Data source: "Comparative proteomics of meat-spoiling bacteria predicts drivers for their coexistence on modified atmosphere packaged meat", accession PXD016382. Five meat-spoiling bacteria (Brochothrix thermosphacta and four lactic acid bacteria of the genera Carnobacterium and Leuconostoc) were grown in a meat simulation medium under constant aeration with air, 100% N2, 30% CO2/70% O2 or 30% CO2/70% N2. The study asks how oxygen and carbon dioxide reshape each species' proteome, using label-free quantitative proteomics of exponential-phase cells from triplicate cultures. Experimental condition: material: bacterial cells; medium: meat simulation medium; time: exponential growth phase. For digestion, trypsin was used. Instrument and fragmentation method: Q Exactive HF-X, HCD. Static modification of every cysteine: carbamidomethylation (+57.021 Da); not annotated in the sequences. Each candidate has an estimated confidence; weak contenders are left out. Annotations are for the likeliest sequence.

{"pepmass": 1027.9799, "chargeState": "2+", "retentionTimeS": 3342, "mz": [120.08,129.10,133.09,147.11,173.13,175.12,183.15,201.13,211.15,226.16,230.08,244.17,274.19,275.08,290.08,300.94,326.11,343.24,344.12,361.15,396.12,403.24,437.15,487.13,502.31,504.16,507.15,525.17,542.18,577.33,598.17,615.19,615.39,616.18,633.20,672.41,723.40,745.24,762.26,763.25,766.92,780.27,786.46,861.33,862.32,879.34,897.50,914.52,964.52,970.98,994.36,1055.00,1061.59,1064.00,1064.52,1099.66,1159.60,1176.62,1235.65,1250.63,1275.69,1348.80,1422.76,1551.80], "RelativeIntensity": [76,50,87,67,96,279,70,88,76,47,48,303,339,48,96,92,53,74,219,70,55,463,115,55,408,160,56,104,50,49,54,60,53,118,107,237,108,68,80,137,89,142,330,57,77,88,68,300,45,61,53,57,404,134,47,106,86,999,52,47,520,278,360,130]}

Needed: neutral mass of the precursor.
2053.945 Da. Working: subtract the proton mass 1.00728 from the m/z, then multiply by 2.

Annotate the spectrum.
ion	m/z
imm. F	120.08
y1+	175.12
b3+	230.08
y2+	274.19
int(NC)	275.08
int(CE)	290.08
b4-H2O+	326.11
b4+	344.12
y3+	403.24
int(CEF)	437.15
b5-NH3+	487.13
y4+	502.31
b5+	504.16
b6-H2O+	615.19
y5+	615.39
b6-NH3+	616.18
b6+	633.20
y6+	672.41
b7-H2O+	762.26
b7-NH3+	763.25
b7+	780.27
y7+	786.46
b8-H2O+	861.33
b8-NH3+	862.32
b8+	879.34
y8-NH3+	897.50
y8+	914.52
y9+	1061.59
y10-NH3+	1159.60
y10+	1176.62
y11+	1275.69
y12+	1422.76
y13+	1551.80

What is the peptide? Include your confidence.
DGGNCEFVDFQNGIVEVR 99%